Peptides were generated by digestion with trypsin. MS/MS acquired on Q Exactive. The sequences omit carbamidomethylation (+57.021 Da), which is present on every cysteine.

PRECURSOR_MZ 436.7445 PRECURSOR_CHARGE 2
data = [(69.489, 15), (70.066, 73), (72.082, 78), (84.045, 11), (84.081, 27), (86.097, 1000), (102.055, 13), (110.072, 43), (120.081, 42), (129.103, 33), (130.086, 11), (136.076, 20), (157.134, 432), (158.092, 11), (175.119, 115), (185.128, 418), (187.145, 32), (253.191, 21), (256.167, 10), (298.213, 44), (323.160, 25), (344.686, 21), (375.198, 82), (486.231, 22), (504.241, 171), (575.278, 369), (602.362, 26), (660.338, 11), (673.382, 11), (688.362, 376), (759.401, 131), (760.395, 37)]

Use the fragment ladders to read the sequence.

The precursor ion at m/z 436.7445 carries charge 2+, so its neutral mass is 871.474 Da.

y series, reading in from the C-terminus, initial value water plus a proton (19.018):
y1 175.119: +156.101 = R
y3 375.198: +200.079 = perhaps A + E (order unknown)
y4 504.241: +129.043 = E
y5 575.278: +71.037 = A
y6 688.362: +113.084 = L/I
y7 759.401: +71.039 = A
Between the last y ion and the whole peptide (MH+): 113.08 = L/I

The b series is read from the N-terminus and starts from a proton (1.007):
b2 185.128: +184.121 = perhaps A + L/I (order unknown)
b3 298.213: +113.085 = L/I

What the steps support is LALAE(200.079 Da)R; they leave the rest open. I and L are not distinguished.

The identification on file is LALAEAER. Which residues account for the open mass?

AE accounts for the 200.079 gap (calc. 200.080).
The whole peptide comes to 871.476 Da, against 871.474 measured.

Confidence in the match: almost certain, 99%
Peaks accounted for:
84.045: immonium E-H2O
86.097: immonium L/I
102.055: immonium E
157.134: a(2)
158.092: y(1)-NH3
175.119: y(1)
185.128: b(2)
256.167: internal ALA
298.213: b(3)
344.686: y(6)^2
375.198: y(3)
486.231: y(4)-H2O
504.241: y(4)
575.278: y(5)
688.362: y(6)
759.401: y(7)